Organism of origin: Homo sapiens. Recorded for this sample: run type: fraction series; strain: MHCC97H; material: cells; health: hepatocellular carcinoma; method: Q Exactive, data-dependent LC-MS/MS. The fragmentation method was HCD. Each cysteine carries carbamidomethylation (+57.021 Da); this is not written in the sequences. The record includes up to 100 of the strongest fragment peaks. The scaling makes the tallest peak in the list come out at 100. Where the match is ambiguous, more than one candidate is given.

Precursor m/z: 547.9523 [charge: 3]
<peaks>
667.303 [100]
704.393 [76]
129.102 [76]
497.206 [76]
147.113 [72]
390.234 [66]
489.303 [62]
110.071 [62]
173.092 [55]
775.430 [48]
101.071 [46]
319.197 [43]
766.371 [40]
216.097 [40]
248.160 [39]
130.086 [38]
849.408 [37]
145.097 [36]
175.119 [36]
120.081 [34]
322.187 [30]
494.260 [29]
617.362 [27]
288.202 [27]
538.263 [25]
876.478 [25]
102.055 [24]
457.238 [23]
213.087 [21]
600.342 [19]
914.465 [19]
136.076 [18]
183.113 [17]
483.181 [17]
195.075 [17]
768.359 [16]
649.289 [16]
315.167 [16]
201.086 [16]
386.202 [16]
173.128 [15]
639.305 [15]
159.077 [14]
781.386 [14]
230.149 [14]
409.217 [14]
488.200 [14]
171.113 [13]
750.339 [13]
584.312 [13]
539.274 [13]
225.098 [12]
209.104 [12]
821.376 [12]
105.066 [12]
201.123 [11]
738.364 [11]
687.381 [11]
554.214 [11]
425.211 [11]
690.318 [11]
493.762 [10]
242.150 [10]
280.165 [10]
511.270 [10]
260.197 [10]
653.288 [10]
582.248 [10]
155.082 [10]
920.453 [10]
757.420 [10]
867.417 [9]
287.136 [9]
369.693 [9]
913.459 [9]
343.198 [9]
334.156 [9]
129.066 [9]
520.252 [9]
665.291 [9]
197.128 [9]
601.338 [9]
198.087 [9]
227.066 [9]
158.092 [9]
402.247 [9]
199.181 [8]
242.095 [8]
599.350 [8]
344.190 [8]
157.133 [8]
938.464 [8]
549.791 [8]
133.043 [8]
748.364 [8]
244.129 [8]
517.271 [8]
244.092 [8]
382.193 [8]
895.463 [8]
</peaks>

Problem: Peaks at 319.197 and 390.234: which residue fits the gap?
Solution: That is a gap of 71.037, so it matches alanine (A) (residue mass 71.037).

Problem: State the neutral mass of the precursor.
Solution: By the relation M = (m/z − 1.00728) × 3, M is 1640.835 Da.

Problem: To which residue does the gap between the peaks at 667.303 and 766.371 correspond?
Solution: Observed difference: 99.068. Matching residue: valine (V). Residue mass: 99.068.

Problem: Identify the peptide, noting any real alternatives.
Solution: LAHSEEVTASQVAATK (prob. 99%)

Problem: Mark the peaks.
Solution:
147.113: y1
248.160: y2
319.197: y3
390.234: y4
489.303: y5
617.362: y6
704.393: y7
775.430: y8
876.478: y9
322.187: b3
409.217: b4
538.263: b5
667.303: b6
334.156: b6²⁺
766.371: b7
867.417: b8
938.464: b9
129.102: y1-H2O
130.086: y1-NH3
230.149: y2-H2O
599.350: y6-H2O
344.190: y7-NH3²⁺
757.420: y8-H2O
520.252: b5-H2O
649.289: b6-H2O
849.408: b8-H2O
425.211: b8-H2O²⁺
920.453: b9-H2O
157.133: a2
639.305: a6
145.097: int. TA-CO
155.082: int. TA-H2O
159.077: int. AS
171.113: int. VA
173.092: int. TA
173.128: int. VT-CO
183.113: int. VT-H2O
198.087: int. SQ-H2O
201.123: int. VT
209.104: int. AH
216.097: int. SQ
225.098: int. HS
242.150: int. VAA
244.129: int. AAT
287.136: int. ASQ
315.167: int. SQV
343.198: int. VAAT
386.202: int. ASQV
483.181: int. HSEE
101.071: imm(Q)
102.055: imm(E)
110.071: imm(H)

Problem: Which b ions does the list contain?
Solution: b3, b4, b5, b6, b7, b8 and b9.

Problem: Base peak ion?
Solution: The peak at m/z 667.303 comes from b6, that is, the first 6 residues (LAHSEE), charge 1+.